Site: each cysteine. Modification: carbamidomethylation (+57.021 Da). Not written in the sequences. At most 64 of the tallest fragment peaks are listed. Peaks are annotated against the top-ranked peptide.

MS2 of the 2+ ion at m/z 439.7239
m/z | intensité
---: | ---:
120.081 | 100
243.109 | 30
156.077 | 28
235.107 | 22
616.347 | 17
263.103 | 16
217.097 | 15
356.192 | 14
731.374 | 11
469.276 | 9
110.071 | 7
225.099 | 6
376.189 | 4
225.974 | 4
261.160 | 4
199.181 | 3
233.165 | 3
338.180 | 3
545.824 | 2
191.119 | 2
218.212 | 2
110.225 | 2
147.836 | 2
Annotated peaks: y1 at 156.08 | y2 at 243.11 | y3 at 356.19 | y4 at 469.28 | y5 at 616.35 | y6 at 731.37 | b2 at 263.10 | y2-H2O at 225.10 | y3-H2O at 338.18 | a2 at 235.11 | int(FL-CO) at 233.17 | int(FL) at 261.16 | int(DFL) at 376.19 | H immonium at 110.07 | F immonium at 120.08
What it could be:
1. FDFLLSH: secure, 99%
Mods: none
Precursor mass error: -0.2 ppm
Share of listed intensity explained: 89%
Order not fixed by the main ion series: none

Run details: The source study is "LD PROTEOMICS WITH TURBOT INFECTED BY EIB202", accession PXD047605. The sample under study is from Scophthalmus maximus. The sample: material: liver lipid droplets; time: 48 hours post-injection; treatment: PBS injection (control). Cleaved with trypsin. The spectra come from Q Exactive HF, and fragmentation was by HCD.